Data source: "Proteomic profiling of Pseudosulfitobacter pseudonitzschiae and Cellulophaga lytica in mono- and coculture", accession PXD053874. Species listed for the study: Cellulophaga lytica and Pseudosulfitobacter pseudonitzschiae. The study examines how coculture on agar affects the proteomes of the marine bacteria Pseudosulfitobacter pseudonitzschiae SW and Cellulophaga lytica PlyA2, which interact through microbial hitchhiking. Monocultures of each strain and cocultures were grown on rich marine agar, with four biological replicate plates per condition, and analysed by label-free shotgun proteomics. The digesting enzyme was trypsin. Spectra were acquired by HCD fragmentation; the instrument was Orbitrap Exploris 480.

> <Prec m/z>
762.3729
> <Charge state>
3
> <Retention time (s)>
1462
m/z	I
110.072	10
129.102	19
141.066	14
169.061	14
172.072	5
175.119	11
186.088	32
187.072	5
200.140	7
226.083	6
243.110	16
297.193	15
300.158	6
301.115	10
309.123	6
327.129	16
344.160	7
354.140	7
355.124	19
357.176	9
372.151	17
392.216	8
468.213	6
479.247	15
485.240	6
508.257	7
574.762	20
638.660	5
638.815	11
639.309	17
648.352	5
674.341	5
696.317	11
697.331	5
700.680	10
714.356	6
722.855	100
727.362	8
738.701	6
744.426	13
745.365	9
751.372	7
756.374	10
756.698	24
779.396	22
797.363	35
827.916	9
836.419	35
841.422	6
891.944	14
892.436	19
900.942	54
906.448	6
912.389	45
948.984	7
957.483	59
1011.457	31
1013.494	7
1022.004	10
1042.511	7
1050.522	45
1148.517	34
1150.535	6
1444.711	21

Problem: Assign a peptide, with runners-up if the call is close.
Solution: ANGELENLPAKHVDTGMGFER
Probability correct: 99%
Other contenders: n/a

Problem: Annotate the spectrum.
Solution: y_1 = 175.119; y_4 = 508.257; y_6 = 696.317; y_7 = 797.363; y_8 = 912.389; y_9 = 1011.457; y_10 = 1148.517; y_10++ = 574.762; y_11++ = 638.815; y_13 = 1444.711; y_13++ = 722.855; y_14++ = 779.396; y_15++ = 836.419; y_16++ = 900.942; y_17++ = 957.483; y_18++ = 1022.004; y_19++ = 1050.522; y_19+++ = 700.680; b_2 = 186.088; b_3 = 243.110; b_4 = 372.151; b_5 = 485.240; y_16-H2O++ = 891.944; y_16-NH3++ = 892.436; y_18-NH3++ = 1013.494; b_2-NH3 = 169.061; b_3-NH3 = 226.083; b_4-H2O = 354.140; b_4-NH3 = 355.124; b_5-NH3 = 468.213; p-H2O+++ = 756.374; p-NH3+++ = 756.698; internal NG = 172.072; internal GE = 187.072; internal AK = 200.140; internal PAK = 297.193; internal GEL = 300.158; internal NGE = 301.115; internal LEN = 357.176; internal PAKHVD = 648.352; imm(H) = 110.072